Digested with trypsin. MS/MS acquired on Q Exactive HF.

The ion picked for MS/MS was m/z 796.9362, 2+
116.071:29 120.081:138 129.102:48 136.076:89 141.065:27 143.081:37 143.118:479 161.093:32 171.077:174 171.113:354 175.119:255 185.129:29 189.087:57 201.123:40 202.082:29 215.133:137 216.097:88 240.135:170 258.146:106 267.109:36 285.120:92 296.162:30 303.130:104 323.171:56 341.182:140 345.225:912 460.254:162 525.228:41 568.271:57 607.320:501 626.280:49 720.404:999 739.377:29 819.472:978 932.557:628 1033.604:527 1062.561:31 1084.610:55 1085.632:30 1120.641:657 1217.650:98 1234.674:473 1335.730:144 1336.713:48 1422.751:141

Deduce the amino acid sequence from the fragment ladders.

Given a precursor m/z of 796.9362 and a charge of 2+, the neutral mass equals 1591.858 Da.

For the y series, read from the C-terminus and start from water plus a proton (19.018):
y1 175.119: +156.101 = R
y3 345.225: +170.106 = a gap that fits A + V, or G + L/I (order open)
y4 460.254: +115.029 = D
y5 607.320: +147.066 = F
y6 720.404: +113.084 = L/I
y7 819.472: +99.068 = V
y8 932.557: +113.085 = L/I
y9 1033.604: +101.047 = T
y10 1120.641: +87.037 = S
y11 1234.674: +114.033 = N
y12 1335.730: +101.056 = T
y13 1422.751: +87.021 = S
Delta (MH+ - last y): 170.11 = a gap that fits A + V, or G + L/I (order open)

Starting from a proton (1.007), the b series reads from the N-terminus:
b2 171.113: +170.106 = a gap that fits A + V, or G + L/I (order open)
b3 258.146: +87.033 = S

That gives <gap 170.106>STNSTLVLFD<gap 170.106>R; these steps do not settle the rest. Mass does not tell L from I, so L stands for either.

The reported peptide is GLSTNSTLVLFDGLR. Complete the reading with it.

170.106 Da is GL, whose residues add up to 170.106.
170.106 Da is GL, whose residues add up to 170.106.
Its calculated mass is 1591.857 Da, and the precursor gives 1591.858.

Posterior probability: 99%
Assignments:
- 120.08: immonium F
- 143.12: a_2+
- 161.09: int ST-CO
- 171.08: int ST-H2O
- 171.11: b_2+
- 175.12: y_1+
- 189.09: int ST
- 201.12: int LS
- 202.08: int NS
- 216.10: int TN
- 240.14: b_3-H2O+
- 258.15: b_3+
- 285.12: int STN-H2O
- 303.13: int STN
- 341.18: b_4-H2O+
- 345.23: y_3+
- 460.25: y_4+
- 607.32: y_5+
- 720.40: y_6+
- 819.47: y_7+
- 932.56: y_8+
- 1033.60: y_9+
- 1120.64: y_10+
- 1217.65: y_11-NH3+
- 1234.67: y_11+
- 1335.73: y_12+
- 1422.75: y_13+